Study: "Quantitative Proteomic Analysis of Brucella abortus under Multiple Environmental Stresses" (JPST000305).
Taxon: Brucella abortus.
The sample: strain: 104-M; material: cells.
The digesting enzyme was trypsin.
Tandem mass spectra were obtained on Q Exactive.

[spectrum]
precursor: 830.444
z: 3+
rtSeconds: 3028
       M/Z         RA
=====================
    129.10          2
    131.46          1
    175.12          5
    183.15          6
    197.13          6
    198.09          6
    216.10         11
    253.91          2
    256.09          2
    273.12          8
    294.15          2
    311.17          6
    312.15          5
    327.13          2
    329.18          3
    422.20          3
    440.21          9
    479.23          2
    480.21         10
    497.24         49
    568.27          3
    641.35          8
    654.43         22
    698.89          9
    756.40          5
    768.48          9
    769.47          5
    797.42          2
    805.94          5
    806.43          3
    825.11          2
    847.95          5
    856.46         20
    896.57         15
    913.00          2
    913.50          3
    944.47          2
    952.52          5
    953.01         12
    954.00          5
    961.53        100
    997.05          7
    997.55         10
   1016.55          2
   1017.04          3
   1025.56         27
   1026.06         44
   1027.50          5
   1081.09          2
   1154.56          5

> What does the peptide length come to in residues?
23 amino acid residues.

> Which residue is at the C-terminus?
Arginine [R].

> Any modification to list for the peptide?
Yes (cyclisation to pyroglutamate on the N-terminus).

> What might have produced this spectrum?
[Gln->pyro-Glu]-QISQGAPITVDRDNDKNPVVALR
Probability correct: 0.99

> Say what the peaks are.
{"y17++": 961.53, "b5": 497.24, "y19++ isotope": 1026.06, "y19++": 1025.56, "y6": 654.43, "y15++": 856.46, "y8": 896.57, "y17-NH3++": 953.01, "internal SQ": 216.10, "y18++ isotope": 997.55, "b5-NH3": 480.21, "y7": 768.48, "y12++": 698.89, "b4": 440.21, "internal SQG": 273.12, "y18++": 997.05, "a2": 197.13, "internal NPV": 311.17, "internal SQ-H2O": 198.09, "y14++": 805.94, "y13++": 756.40, "b3": 312.15, "y17-H2O++": 952.52, "y1": 175.12, "y15-NH3++": 847.95, "b6": 568.27, "b4-H2O": 422.20, "y16++ isotope": 913.50, "internal ISQ": 329.18, "y19-NH3++": 1017.04, "y14-NH3++": 797.42, "y20-NH3++": 1081.09, "b5-H2O": 479.23, "y19-H2O++": 1016.55, "y16++": 913.00, "b3-H2O": 294.15}

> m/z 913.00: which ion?
m/z 913.00 is labelled y16++, which refers to the last 16 residues (ITVDRDNDKNPVVALR), charge 2+.